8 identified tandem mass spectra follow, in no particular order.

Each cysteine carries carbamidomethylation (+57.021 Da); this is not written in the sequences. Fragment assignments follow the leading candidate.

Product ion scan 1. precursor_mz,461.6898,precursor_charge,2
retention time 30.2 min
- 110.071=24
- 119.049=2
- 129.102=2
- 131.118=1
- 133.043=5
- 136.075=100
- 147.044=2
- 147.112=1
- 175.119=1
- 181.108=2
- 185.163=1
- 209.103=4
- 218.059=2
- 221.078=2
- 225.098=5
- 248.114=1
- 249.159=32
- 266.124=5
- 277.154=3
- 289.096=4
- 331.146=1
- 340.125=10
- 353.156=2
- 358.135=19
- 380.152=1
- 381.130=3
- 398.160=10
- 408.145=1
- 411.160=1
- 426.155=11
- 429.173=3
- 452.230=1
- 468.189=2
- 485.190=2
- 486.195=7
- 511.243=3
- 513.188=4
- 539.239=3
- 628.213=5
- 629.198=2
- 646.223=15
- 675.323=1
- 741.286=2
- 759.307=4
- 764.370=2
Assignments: y2 +SD = 221.078, y3 +H = 358.135, y4 +A = 429.173, y5 +G = 486.195, y6 +C = 646.223, y7 +L = 759.307, y7^2 = 380.152, b2 +YL = 277.154, y3-H2O = 340.125, y4-H2O = 411.160, y5-H2O = 468.189, y6-H2O = 628.213, a2 = 249.159, int(AH-CO) = 181.108, int(AH) = 209.103, int(CG) = 218.059, int(HS) = 225.098, int(GAH) = 266.124, int(CGA) = 289.096, int(LCG) = 331.146, int(GAHS) = 353.156, int(CGAH) = 426.155, immonium H = 110.071, immonium C(cam) = 133.043, immonium Y = 136.075
Suggested sequence: YLCGAHSD
Certainty: very strong, 99%
Formula: C38H55N11O14S | Mass error: -0.0 ppm

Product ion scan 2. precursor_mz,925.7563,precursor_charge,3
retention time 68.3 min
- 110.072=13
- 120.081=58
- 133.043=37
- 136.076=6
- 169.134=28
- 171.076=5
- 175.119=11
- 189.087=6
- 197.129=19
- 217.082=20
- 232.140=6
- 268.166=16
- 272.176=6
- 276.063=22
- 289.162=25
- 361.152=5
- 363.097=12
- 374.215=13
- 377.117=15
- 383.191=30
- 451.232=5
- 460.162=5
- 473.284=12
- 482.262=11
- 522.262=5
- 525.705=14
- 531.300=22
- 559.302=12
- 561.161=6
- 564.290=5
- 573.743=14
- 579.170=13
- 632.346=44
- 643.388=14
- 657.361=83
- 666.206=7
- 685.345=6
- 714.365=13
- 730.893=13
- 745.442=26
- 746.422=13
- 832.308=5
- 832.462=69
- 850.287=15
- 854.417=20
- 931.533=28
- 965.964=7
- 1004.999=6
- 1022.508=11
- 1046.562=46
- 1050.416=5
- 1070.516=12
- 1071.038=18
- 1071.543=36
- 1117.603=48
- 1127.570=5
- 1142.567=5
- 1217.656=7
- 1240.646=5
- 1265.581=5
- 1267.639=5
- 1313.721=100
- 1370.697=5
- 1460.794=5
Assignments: y7 = 746.422, y10 +NVS = 1046.562, y11 +A = 1117.603, y11^2 = 559.302, y13 +PV = 1313.721, y13^2 = 657.361, y14 +F = 1460.794, y14^2 = 730.893, y16^2 +CS = 854.417, y19^2 +TSL = 1004.999, y22^2 +SST = 1142.567, b2 +TD = 217.082, b3 +C = 377.117, b5 +DS = 579.170, b6 +S = 666.206, b5-H2O = 561.161, b8-H2O = 850.287, b10-H2O = 1050.416, a2 = 189.087, int(PV-CO) = 169.134, int(PV) = 197.129, int(PVA) = 268.166, int(DC) = 276.063, int(SLC) = 361.152, int(CDS) = 363.097, immonium F = 120.081, immonium C(cam) = 133.043
Suggested sequence: TDCDSSTTSLCSFPVANVSLTKGGRD
Certainty: strong, 90%
Formula: C112H183N33O45S2 | Mass error: -0.6 ppm

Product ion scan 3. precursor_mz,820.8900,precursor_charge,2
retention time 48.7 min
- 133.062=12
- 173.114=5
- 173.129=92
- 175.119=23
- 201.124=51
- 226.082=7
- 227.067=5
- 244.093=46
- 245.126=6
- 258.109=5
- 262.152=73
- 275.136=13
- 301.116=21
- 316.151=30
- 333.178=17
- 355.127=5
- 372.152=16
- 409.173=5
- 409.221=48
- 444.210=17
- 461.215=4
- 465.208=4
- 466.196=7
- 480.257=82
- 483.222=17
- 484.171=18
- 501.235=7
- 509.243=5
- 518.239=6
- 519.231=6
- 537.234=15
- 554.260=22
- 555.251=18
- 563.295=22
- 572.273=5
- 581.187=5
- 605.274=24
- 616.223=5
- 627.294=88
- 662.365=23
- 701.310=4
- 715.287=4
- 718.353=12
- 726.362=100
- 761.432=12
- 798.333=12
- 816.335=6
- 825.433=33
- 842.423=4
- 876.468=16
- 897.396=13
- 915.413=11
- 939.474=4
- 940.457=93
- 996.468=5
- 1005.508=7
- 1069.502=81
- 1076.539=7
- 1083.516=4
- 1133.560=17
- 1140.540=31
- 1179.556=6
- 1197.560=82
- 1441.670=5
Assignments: y1 +R = 175.119, y2 +S = 262.152, y3 +F = 409.221, y4 +A = 480.257, y5 +M(+15.99) = 627.294, y6 +V = 726.362, y7 +V = 825.433, y8 +D = 940.457, y9 +E = 1069.502, y10 +A = 1140.540, y11 +G = 1197.560, b2 +SI = 201.124, b3 +D = 316.151, b4 +Q = 444.210, b5 +G = 501.235, b6 +A = 572.273, b7 +E = 701.310, b8 +D = 816.335, b9 +V = 915.413, y2-NH3 = 245.126, y5-CH4SO = 563.295, y6-CH4SO = 662.365, y7-CH4SO = 761.432, y9-CH4SO = 1005.508, y10-CH4SO = 1076.539, y11-CH4SO = 1133.560, y11-H2O = 1179.556, b5-H2O = 483.222, b6-H2O = 554.260, b8-H2O = 798.333, b9-H2O = 897.396, b10-H2O = 996.468, a2 = 173.129, int(DQ) = 244.093, int(GAE) = 258.109, int(DQG) = 301.116, int(DQGA) = 372.152
Suggested sequence: SIDQGAEDVVM(+15.99)AFSR
Certainty: strong, 90%
Formula: C68H109N19O26S | Mass error: +8.7 ppm

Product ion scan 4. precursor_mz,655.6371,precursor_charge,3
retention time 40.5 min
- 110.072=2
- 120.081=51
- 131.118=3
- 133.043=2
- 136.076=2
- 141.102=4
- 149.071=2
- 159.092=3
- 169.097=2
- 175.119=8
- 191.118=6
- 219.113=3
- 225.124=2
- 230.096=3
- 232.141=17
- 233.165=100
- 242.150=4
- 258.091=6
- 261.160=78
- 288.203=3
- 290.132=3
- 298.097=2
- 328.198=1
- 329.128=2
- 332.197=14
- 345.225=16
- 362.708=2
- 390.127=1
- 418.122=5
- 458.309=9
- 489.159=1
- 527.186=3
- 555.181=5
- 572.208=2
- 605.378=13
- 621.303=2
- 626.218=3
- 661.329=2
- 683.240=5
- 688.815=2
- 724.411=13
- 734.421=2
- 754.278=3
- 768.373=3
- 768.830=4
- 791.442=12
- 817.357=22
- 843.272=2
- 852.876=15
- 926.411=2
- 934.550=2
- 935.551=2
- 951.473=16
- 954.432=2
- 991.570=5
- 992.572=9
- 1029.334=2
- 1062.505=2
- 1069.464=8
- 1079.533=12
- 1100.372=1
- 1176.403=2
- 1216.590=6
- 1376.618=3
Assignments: y1 +R = 175.119, y2 +G = 232.141, y3 +I = 345.225, y4 +I = 458.309, y5 +F = 605.378, y6 +E = 734.421, y7 +G = 791.442, y8 +C = 951.473, y9 +Q = 1079.533, y10 +H = 1216.590, y11 +C = 1376.618, y11^2 = 688.815, y12^2 +C = 768.830, y13^2 +P = 817.357, y14^2 +A = 852.876, y15^2 +F = 926.411, b2 +LF = 261.160, b3 +A = 332.197, y3-NH3 = 328.198, y9-NH3 = 1062.505, a2 = 233.165, int(AP-CO) = 141.102, int(AP) = 169.097, int(FA-CO) = 191.118, int(FA) = 219.113, int(PC-CO) = 230.096, int(PC) = 258.091, int(CH) = 298.097, int(APC) = 329.128, int(PCC) = 418.122, int(APCC) = 489.159, int(PCCH) = 555.181, int(PCCHQ) = 683.240, int(PCCHQC) = 843.272, immonium H = 110.072, immonium F = 120.081, immonium C(cam) = 133.043
Suggested sequence: LFAPCCHQCGEFIIGR
Certainty: very strong, 99%
Formula: C85H129N25O23S3 | Mass error: +2.0 ppm

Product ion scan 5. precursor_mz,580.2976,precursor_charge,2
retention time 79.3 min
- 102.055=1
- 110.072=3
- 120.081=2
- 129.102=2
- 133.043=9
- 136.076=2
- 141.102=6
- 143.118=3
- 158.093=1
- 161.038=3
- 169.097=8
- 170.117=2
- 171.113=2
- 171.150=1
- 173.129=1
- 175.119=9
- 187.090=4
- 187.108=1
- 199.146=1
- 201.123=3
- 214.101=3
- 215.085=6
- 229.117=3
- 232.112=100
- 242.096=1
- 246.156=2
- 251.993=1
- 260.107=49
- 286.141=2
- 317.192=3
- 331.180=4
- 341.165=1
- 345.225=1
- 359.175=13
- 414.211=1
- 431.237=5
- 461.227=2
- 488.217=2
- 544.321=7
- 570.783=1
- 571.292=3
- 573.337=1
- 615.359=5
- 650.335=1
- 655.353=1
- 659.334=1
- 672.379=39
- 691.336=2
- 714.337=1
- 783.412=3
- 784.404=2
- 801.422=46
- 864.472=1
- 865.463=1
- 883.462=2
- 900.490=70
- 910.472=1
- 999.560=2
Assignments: y1 +R = 175.119, y2 +A = 246.156, y3 +A = 317.192, y4 +N = 431.237, y5 +L = 544.321, y6 +A = 615.359, y7 +G = 672.379, y8 +E = 801.422, y9 +V = 900.490, y10 +V = 999.560, b2 +CV = 260.107, b3 +V = 359.175, b4 +E = 488.217, y1-NH3 = 158.093, y4-NH3 = 414.211, y7-NH3 = 655.353, y8-H2O = 783.412, y9-NH3 = 883.462, b2-H2O = 242.096, b3-H2O = 341.165, a1 = 133.043, a2 = 232.112, a3 = 331.180, precursor-H2O^2 = 571.292, int(VV-CO) = 171.150, int(VV) = 199.146, int(VE-CO) = 201.123, int(VE) = 229.117, int(VEG) = 286.141, immonium E = 102.055
Suggested sequence: CVVEGALNAAR
Certainty: very strong, 99%
Formula: C47H82N16O16S | Mass error: -0.8 ppm

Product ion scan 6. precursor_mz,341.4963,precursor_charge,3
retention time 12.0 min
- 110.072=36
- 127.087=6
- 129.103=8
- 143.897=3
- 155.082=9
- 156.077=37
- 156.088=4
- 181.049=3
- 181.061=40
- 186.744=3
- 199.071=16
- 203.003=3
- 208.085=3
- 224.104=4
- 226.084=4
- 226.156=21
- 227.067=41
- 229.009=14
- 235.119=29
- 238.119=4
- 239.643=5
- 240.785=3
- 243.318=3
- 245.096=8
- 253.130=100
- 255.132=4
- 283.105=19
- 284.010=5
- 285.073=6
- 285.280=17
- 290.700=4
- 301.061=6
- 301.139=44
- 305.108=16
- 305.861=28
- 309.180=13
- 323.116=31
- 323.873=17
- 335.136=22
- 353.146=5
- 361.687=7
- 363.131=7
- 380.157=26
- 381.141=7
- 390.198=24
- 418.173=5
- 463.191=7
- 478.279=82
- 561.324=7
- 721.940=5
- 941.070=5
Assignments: y1 +H = 156.077, y2 +P = 253.130, y4 +PK = 478.279, y4^2 = 239.643, y6^2 +PM(+15.99) = 361.687, y7^2 +G = 390.198, y2-H2O = 235.119, b2-H2O = 226.084, b2-NH3 = 227.067, b3-H2O = 283.105, b4-H2O = 380.157, b4-NH3 = 381.141, int(GP-CO) = 127.087, int(GP) = 155.082, int(PK) = 226.156, int(PM(+15.99)) = 245.096, immonium H = 110.072
Suggested sequence: QDGPM(+15.99)PKPH
Certainty: very strong, 99%
Formula: C43H67N13O14S | Mass error: +1.9 ppm

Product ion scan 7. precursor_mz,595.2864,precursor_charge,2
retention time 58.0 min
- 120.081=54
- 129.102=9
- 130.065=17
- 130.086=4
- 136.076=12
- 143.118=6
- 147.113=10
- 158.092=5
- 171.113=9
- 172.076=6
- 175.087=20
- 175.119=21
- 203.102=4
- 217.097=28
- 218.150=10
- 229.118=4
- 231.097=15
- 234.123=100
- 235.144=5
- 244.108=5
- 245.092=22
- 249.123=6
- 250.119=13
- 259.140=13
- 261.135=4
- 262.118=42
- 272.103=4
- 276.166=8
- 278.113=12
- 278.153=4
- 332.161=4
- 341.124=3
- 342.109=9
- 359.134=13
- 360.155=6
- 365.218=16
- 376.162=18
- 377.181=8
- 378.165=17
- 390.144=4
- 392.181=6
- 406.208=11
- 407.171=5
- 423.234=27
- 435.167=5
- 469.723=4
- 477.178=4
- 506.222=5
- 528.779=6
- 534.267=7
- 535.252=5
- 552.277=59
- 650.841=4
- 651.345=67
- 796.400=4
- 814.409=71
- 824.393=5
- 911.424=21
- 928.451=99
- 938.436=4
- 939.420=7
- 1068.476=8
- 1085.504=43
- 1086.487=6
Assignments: y1 +R = 175.119, y2 +T = 276.166, y3 +F = 423.234, y4 +E = 552.277, y5 +V = 651.345, y6 +Y = 814.409, y7 +N = 928.451, b2 +NF = 262.118, b3 +N = 376.162, y1-NH3 = 158.092, y2-NH3 = 259.140, y3-NH3 = 406.208, y4-H2O = 534.267, y4-NH3 = 535.252, y6-H2O = 796.400, y7-NH3 = 911.424, b2-H2O = 244.108, b2-NH3 = 245.092, b3-NH3 = 359.134, a2 = 234.123, int(VE) = 229.118, int(FT) = 249.123, int(NY-CO) = 250.119, int(NY) = 278.113, int(EFT-H2O) = 360.155, int(NYV) = 377.181, int(EFT) = 378.165, int(YVE) = 392.181, int(NYVE) = 506.222, immonium F = 120.081, immonium Y = 136.076
Suggested sequence: NFNYVEFTR
Certainty: very strong, 99%
Formula: C55H76N14O16 | Mass error: +1.6 ppm

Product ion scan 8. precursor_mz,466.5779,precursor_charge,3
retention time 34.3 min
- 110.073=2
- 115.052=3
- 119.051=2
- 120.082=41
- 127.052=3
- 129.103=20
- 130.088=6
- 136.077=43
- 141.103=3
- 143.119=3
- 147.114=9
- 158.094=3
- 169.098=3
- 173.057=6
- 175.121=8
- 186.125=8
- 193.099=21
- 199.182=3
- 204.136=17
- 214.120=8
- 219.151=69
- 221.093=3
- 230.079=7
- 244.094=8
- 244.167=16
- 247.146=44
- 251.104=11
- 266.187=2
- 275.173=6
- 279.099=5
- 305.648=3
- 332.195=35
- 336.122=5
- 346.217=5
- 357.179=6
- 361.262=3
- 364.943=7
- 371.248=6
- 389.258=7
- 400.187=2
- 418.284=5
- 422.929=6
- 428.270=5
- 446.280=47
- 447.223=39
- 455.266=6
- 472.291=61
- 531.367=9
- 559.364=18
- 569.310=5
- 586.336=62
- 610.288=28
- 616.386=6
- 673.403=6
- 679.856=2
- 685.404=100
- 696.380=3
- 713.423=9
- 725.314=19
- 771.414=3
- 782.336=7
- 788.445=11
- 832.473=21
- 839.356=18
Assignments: y1 +K = 147.114, y2 +G = 204.136, y3 +A = 275.173, y4 +G = 332.195, y5 +D = 447.223, y6 +Y = 610.288, y6^2 = 305.648, y7 +D = 725.314, y8 +G = 782.336, y9 +G = 839.356, b3 +KFI = 389.258, b4 +G = 446.280, b5 +I = 559.364, b6 +G = 616.386, b7 +G = 673.403, y1-H2O = 129.103, y1-NH3 = 130.088, b3-H2O = 371.248, b3-H2O^2 = 186.125, b4-H2O = 428.270, b8-NH3 = 771.414, a3 = 361.262, a4 = 418.284, a5 = 531.367, int(GG) = 115.052, int(GD) = 173.057, int(GGD) = 230.079, int(DGA) = 244.094, int(DY-CO) = 251.104, int(DY) = 279.099, int(GDY) = 336.122, immonium F = 120.082, immonium Y = 136.077
Suggested sequence: KFIGIGGDYDGAGK
Certainty: very strong, 99%
Formula: C63H96N16O20 | Mass error: +9.4 ppm

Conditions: In terms of species, the sample is from Homo sapiens. Ion dissociation was performed by HCD.